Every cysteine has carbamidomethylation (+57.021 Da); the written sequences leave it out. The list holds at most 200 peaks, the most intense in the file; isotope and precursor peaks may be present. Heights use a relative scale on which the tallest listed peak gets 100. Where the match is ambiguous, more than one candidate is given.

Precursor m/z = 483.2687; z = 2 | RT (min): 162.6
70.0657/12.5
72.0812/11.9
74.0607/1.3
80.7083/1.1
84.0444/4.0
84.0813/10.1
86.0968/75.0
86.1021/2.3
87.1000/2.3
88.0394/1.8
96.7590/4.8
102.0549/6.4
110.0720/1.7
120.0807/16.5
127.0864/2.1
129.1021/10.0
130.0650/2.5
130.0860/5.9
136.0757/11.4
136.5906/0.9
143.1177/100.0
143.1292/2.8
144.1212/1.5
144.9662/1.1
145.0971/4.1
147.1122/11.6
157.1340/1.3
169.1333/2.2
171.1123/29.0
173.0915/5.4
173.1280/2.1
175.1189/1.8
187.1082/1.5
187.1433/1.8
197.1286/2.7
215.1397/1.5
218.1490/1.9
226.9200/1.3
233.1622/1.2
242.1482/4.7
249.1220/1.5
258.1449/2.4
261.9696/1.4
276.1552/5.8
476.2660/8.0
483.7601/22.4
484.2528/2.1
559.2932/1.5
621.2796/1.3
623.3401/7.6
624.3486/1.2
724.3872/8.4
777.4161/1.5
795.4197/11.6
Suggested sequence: GLATFSLEK [0.99]
Modifications: none
Molecular formula: C44H72N10O14
Theoretical neutral mass: 964.5229 Da
Error: -0.1 ppm
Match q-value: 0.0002
From protein: Cytochrome b5 heme-binding domain-containing protein (TRIADDRAFT_56832, B3RWP7)
Residues: 106-114
Neutral mass: 964.523 Da
Order not shown by the fragments: G1-L2, S6-L7
Fragment matches: T immonium (74.0607), E-H2O immonium (84.0444), K-NH3 immonium (84.0813), L/I immonium (86.0968), L/I immonium isotope (87.1000), E immonium (102.0549), F immonium (120.0807), y1-H2O+ (129.1021), y1-NH3+ (130.0860), a2+ (143.1177), a2+ isotope (144.1212), internal AT-CO (145.0971), y1+ (147.1122), b2+ (171.1123), internal AT (173.0915), b3+ (242.1482), internal TF (249.1220), y2-H2O+ (258.1449), y2+ (276.1552), y4+ (476.2660), b6-H2O+ (559.2932), y5+ (623.3401), y5+ isotope (624.3486), y6+ (724.3872), y7-H2O+ (777.4161), y7+ (795.4197)

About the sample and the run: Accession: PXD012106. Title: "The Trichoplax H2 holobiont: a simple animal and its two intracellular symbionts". The sample originates from Trichoplax sp. H2. Recorded for this sample: material: whole animals. For digestion, trypsin was used. Instrument = Q Exactive; fragmentation = HCD.